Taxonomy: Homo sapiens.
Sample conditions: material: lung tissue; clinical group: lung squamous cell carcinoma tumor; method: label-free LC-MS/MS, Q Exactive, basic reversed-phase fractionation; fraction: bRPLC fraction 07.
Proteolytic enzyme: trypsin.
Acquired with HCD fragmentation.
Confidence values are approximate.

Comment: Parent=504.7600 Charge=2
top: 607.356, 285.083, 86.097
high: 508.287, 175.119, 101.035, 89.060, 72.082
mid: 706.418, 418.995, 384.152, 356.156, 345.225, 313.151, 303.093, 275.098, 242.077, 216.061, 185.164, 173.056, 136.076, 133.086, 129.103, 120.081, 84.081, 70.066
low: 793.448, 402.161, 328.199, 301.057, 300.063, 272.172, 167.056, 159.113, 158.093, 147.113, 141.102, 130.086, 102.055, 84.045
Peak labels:
* 72.08 = immonium V
* 86.10 = immonium L/I
* 101.04 = b1
* 136.08 = immonium Y
* 158.09 = y1-NH3
* 175.12 = y1
* 216.06 = b2
* 275.10 = a3
* 285.08 = b3-H2O
* 303.09 = b3
* 328.20 = y3-NH3
* 345.23 = y3
* 384.15 = b4-H2O
* 402.16 = b4
* 508.29 = y4
* 607.36 = y5
* 706.42 = y6
* 793.45 = y7
Likeliest peptide: [Carbamyl]-GDSVVYGLR
Confidence: very high, 99%
Modified residues: carbamylation on the N-terminus
Protein: Osteopontin (SPP1, P10451)
Residues: 160-168
Order taken from the database: G7-L8